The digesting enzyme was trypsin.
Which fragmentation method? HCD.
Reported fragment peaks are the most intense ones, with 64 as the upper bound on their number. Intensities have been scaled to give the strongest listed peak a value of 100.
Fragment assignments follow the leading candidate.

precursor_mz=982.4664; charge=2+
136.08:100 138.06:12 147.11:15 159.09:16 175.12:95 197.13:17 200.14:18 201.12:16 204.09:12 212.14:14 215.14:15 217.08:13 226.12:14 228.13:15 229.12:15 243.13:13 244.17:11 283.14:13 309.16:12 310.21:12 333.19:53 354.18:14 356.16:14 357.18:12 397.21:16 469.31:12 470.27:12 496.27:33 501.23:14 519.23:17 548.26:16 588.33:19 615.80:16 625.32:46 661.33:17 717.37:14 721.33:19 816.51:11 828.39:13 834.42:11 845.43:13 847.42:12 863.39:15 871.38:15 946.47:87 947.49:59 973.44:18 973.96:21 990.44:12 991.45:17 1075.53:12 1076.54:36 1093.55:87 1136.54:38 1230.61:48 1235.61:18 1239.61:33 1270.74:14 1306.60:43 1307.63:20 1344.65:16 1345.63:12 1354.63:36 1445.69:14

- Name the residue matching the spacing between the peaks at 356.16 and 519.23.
  The spacing of 163.07 matches tyrosine (Y), whose residue mass is 163.06.

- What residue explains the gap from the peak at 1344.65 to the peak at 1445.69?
  They sit 101.04 apart, and that matches threonine (T) (residue mass 101.05).

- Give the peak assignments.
  175.12 = y1 | 588.33 = y4 | 717.37 = y5 | 845.43 = y6 | 946.47 = y7 | 1093.55 = y8 | 1230.61 = y9 | 615.80 = y9++ | 1344.65 = y10 | 1445.69 = y11 | 356.16 = b3 | 519.23 = b4 | 871.38 = b7 | 1075.53 = y8-H2O | 136.08 = immonium Y | 159.09 = immonium W

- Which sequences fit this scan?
  (pyro)-QMLYTNHFTQEQWVR - secure, 99%

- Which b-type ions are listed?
  b3, b4 and b7.

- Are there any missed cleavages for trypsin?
  There are none.

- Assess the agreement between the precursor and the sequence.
  The calculated m/z equals 982.4596; accordingly, the error equals +6.9 ppm.